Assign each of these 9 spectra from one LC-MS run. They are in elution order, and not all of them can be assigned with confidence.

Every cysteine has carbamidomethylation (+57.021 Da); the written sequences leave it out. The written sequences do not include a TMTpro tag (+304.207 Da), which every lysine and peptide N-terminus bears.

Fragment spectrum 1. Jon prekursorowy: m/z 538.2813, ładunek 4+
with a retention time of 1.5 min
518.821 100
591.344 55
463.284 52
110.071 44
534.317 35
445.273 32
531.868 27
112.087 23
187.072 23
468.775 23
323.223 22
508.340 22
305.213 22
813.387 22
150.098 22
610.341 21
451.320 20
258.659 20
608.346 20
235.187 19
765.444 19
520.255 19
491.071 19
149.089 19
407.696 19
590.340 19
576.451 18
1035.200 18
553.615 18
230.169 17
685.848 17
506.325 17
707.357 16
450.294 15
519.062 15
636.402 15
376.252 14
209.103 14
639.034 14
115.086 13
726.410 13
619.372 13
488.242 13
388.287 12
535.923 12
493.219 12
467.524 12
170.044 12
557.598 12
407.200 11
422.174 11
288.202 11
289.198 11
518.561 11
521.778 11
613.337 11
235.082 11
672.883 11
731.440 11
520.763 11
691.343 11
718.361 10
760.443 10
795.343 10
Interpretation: ASAGEGDQ[+0.9840]AHREQGK (confidence 0.85)
Modified residues: deamidation on Q8
Matched intensity: 32%
From protein: Synemin (SYNM, O15061)
Assigned peaks: 110.071 is immonium H, 112.087 is immonium R-NH3, 305.213 is cleaved tag, 376.252 is b1, 445.273 is b2-H2O, 451.320 is y1, 463.284 is b2, 506.325 is a3, 508.340 is y2, 534.317 is b3, 591.344 is b4, 619.372 is y3-NH3, 636.402 is y3, 707.357 is y10-NH3²⁺, 765.444 is y4

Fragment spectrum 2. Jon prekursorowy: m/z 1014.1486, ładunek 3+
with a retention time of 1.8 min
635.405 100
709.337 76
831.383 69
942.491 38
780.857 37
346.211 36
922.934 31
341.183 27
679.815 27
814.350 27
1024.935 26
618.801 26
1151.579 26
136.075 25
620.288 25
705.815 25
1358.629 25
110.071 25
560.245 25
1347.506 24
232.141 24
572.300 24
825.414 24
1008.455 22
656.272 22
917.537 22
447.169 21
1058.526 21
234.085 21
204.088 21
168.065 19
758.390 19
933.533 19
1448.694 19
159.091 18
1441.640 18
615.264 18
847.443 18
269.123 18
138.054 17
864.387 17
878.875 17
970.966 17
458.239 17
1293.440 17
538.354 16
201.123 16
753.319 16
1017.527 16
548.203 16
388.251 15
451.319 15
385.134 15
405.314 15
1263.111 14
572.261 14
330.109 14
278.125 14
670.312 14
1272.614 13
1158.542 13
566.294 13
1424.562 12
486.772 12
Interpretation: HTPNTSDNEGSDTEVCGPNSPSK with an M+2 precursor (confidence 0.70)
Assigned peaks: 110.071 is immonium H, 451.319 is y1, 486.772 is y7-H2O²⁺, 538.354 is y2, 635.405 is y3, 670.312 is b10-H2O²⁺, 933.533 is y6, 942.491 is b6, 1024.935 is b16²⁺

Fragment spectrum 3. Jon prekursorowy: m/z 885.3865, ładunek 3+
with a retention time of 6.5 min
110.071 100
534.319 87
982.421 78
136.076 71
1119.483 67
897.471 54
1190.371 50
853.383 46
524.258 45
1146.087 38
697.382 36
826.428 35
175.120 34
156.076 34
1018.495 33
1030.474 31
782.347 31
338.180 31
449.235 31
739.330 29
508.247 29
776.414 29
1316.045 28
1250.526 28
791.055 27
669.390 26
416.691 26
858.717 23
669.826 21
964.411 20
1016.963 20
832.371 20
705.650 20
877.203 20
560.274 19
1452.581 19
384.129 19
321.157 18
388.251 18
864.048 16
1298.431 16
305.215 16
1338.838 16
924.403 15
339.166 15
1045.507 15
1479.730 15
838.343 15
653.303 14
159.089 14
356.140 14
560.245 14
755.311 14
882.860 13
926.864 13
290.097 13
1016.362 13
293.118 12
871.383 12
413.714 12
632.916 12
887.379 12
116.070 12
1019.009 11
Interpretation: TQYEAM[+15.9949]ASSN[+0.9840]MHEAEEWYR (confidence 0.95)
Modified residues: oxidation on M6 and deamidation on N10
Matched intensity: 53%
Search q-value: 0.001
From protein: Glial fibrillary acidic protein (GFAP, P14136)
Assigned peaks: 110.071 is immonium H, 136.076 is immonium Y, 159.089 is immonium W, 175.120 is y1, 290.097 is internal SSN[+0.9840], 305.215 is cleaved tag, 321.157 is y2-NH3, 338.180 is y2, 524.258 is y3, 534.319 is b2, 560.245 is y8²⁺, 653.303 is y4, 669.390 is a3, 697.382 is b3, 782.347 is y5, 826.428 is b4, 853.383 is y6, 864.048 is precursor-CH4SO³⁺, 897.471 is b5, 964.411 is y7-H2O, 982.421 is y7, 1119.483 is y8, 1250.526 is y9, 1452.581 is y11

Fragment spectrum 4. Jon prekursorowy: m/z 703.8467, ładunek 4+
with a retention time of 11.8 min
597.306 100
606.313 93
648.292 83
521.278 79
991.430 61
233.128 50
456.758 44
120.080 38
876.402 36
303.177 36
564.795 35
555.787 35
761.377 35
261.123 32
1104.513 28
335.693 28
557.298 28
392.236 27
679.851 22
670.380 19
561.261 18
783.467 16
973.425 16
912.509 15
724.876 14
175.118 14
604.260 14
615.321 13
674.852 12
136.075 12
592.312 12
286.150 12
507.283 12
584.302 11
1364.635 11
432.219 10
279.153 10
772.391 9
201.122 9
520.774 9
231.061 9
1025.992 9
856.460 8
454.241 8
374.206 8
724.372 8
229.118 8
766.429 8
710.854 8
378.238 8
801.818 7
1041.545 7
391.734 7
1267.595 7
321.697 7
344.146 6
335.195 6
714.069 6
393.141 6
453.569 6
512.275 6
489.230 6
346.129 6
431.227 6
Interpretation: DHLLEESTFAPYIDDLSEEQR with an M+1 precursor (confidence 0.99)
Modified residues: only the fixed ones
Matched intensity: 80%
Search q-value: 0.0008
From protein: Reticulon-1 (RTN1, Q16799)
Assigned peaks: 120.080 is immonium F, 136.075 is immonium Y, 175.118 is y1, 201.122 is internal LS, 229.118 is internal ID, 231.061 is internal DD, 233.128 is internal PY-CO, 261.123 is internal PY, 279.153 is b2²⁺, 286.150 is y2-NH3, 303.177 is y2, 335.693 is b3²⁺, 344.146 is internal IDD, 374.206 is internal PYI, 392.236 is b4²⁺, 432.219 is y3, 456.758 is b5²⁺, 489.230 is internal PYID, 512.275 is b6-H2O²⁺, 521.278 is b6²⁺, 555.787 is b7-H2O²⁺, 557.298 is b2, 561.261 is y4, 564.795 is b7²⁺, 604.260 is internal PYIDD, 606.313 is b8-H2O²⁺, 615.321 is b8²⁺, 648.292 is y5, 670.380 is b3, 679.851 is b9-H2O²⁺, 724.372 is b10²⁺, 724.876 is b10²⁺ isotope, 761.377 is y6, 783.467 is b4, 876.402 is y7, 912.509 is b5, 973.425 is y8-H2O, 991.430 is y8, 1025.992 is b15²⁺, 1041.545 is b6, 1104.513 is y9, 1364.635 is y11

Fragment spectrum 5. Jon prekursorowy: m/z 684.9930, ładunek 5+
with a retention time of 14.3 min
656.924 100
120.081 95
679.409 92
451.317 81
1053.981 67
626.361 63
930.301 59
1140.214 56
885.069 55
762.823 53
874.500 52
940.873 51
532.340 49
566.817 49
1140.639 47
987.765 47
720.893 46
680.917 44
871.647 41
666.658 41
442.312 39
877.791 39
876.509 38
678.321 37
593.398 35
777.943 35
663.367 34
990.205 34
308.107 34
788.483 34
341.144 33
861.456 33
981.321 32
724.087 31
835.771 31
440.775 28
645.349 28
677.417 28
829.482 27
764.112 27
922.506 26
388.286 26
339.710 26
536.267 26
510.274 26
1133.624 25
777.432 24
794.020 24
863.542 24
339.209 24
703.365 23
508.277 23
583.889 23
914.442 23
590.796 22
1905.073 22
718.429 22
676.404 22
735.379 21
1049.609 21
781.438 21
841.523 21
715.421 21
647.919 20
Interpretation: NLFPENLVQACFQQIQTVTKK with an M+2 precursor (confidence 0.90)
Modified residues: only the fixed ones
Matched intensity: 23%
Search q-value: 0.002
From protein: Excitatory amino acid transporter 2 (SLC1A2, P43004)
Assigned peaks: 120.081 is immonium F, 341.144 is internal PEN, 442.312 is y2²⁺, 451.317 is y1, 532.340 is b2, 583.889 is y5-H2O²⁺, 647.919 is y6-H2O²⁺, 656.924 is y6²⁺, 679.409 is b3, 841.523 is y9²⁺

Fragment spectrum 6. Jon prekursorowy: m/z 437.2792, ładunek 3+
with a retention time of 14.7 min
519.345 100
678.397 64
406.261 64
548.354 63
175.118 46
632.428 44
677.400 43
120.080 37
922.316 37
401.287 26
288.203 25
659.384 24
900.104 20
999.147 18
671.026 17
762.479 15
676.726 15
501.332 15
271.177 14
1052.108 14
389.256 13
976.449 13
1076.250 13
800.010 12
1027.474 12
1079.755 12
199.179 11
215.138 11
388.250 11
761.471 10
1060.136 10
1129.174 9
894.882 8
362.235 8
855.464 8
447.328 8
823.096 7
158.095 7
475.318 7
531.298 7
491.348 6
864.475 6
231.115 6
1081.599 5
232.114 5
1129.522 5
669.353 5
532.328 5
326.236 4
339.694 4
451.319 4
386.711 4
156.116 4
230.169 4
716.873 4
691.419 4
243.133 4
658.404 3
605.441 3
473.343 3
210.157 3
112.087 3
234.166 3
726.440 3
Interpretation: TLIEFLLR with an M+1 precursor (confidence 0.99)
Modified residues: only the fixed ones
Matched intensity: 62%
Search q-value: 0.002
From protein: Cytosol aminopeptidase (LAP3, P28838)
Assigned peaks: 112.087 is immonium R-NH3, 120.080 is immonium F, 158.095 is y1-NH3, 175.118 is y1, 215.138 is internal IE-CO, 243.133 is internal IE, 271.177 is y2-NH3, 288.203 is y2, 401.287 is y3, 406.261 is b1, 491.348 is a2, 501.332 is b2-H2O, 519.345 is b2, 548.354 is y4, 632.428 is b3, 659.384 is y5-H2O, 677.400 is y5, 678.397 is y5 isotope, 761.471 is b4, 762.479 is b4 isotope

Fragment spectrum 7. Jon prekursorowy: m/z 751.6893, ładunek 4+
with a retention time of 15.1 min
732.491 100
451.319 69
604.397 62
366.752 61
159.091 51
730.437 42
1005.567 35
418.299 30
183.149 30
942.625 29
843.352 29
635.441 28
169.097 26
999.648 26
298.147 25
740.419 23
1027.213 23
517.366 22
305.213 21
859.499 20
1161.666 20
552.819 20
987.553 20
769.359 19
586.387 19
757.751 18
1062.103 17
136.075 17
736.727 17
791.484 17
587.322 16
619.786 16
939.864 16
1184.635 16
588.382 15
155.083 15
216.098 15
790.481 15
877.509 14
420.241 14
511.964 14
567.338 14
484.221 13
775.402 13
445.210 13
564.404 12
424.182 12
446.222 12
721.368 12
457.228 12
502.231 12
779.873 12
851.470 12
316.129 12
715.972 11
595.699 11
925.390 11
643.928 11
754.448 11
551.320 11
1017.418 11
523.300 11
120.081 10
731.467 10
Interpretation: IVSWSQVGVEPSIM[+15.9949]GIGPIPAIK with an M+1 precursor (confidence 0.75); else IVSWSQVGVEP[+15.9949]SIMGIGPIPAIK with an M+1 precursor (confidence 0.20)
From protein: Acetyl-CoA acetyltransferase, cytosolic (ACAT2, Q9BWD1)
Assigned peaks for the leading candidate: 155.083 is internal GP, 159.091 is immonium W, 169.097 is internal PA, 216.098 is internal SQ, 305.213 is cleaved tag, 366.752 is y4²⁺, 418.299 is b1, 445.210 is internal PSIM[+15.9949], 451.319 is y1, 502.231 is internal PSIM[+15.9949]G, 517.366 is b2, 564.404 is y2, 586.387 is b3-H2O, 604.397 is b3, 635.441 is y3, 732.491 is y4, 790.481 is b4, 791.484 is b4 isotope, 859.499 is b5-H2O, 877.509 is b5, 942.625 is y6, 987.553 is b6-H2O, 999.648 is y7, 1005.567 is b6, 1161.666 is b8

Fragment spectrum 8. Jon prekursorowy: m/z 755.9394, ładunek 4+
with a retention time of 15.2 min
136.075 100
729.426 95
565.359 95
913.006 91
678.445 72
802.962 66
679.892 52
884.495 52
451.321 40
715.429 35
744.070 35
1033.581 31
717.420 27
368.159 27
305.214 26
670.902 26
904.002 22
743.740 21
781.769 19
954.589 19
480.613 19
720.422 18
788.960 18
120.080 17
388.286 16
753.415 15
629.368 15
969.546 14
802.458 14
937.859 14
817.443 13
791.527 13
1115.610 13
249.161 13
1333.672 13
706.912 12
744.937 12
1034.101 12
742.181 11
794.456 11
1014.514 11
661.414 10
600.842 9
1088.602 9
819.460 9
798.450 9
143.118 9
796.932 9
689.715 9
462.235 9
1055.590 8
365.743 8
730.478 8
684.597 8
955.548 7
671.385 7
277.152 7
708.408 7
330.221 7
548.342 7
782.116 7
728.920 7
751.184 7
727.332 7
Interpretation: VKYEETVFYGLQYILNK with an M+1 precursor (confidence 0.99)
Modified residues: only the fixed ones
Matched intensity: 66%
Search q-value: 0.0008
From protein: Nicotinamide phosphoribosyltransferase (NAMPT, P43490)
Assigned peaks: 120.080 is immonium F, 136.075 is immonium Y, 249.161 is internal YI-CO, 277.152 is internal YI, 305.214 is cleaved tag, 368.159 is internal FYG, 451.321 is y1, 462.235 is internal YGLQ, 548.342 is y2-NH3, 565.359 is y2, 629.368 is b5²⁺, 661.414 is y3-NH3, 671.385 is b6-NH3²⁺, 678.445 is y3, 679.892 is b6²⁺, 708.408 is y9²⁺, 720.422 is b7-H2O²⁺, 729.426 is b7²⁺, 751.184 is precursor-H2O⁴⁺, 791.527 is y4, 794.456 is b8-NH3²⁺, 802.962 is b8²⁺, 884.495 is b9²⁺, 904.002 is b10-H2O²⁺, 913.006 is b10²⁺, 954.589 is y5, 969.546 is b11²⁺, 1033.581 is b12²⁺

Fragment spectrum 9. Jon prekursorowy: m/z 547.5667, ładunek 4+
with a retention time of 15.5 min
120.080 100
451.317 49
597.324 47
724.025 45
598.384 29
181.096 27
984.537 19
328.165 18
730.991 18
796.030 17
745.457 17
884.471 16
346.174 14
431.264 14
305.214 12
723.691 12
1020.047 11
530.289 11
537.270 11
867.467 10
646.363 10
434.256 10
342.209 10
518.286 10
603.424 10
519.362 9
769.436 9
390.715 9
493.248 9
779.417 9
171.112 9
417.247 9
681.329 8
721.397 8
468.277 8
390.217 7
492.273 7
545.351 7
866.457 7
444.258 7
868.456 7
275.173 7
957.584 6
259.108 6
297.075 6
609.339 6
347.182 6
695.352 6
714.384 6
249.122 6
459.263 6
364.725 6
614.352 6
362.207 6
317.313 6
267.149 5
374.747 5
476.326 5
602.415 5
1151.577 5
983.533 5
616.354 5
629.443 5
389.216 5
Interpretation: YEISSVPTFLFFK with an M+1 precursor (confidence 0.99)
Modified residues: only the fixed ones
Matched intensity: 47%
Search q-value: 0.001
From protein: Glutaredoxin-3 (GLRX3, O76003)
Assigned peaks: 120.080 is immonium F, 305.214 is cleaved tag, 328.165 is internal PTF-H2O, 346.174 is internal PTF, 362.207 is internal TFL, 364.725 is y3-NH3²⁺, 451.317 is y1, 459.263 is internal PTFL, 468.277 is b1, 597.324 is b2, 598.384 is y2, 745.457 is y3, 779.417 is b4-H2O, 866.457 is b5-H2O, 867.467 is b5-H2O isotope, 884.471 is b5, 983.533 is b6, 984.537 is b6 isotope

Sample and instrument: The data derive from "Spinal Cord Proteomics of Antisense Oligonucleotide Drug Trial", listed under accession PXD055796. Taxonomy: Homo sapiens. Conditions of this sample: run type: fraction series; material: spinal cord tissue; extract: high-pH reversed-phase peptide fraction; fraction: 43. Digest: trypsin. The peptide ions were fragmented by HCD; the mass spectrometer was Orbitrap Astral.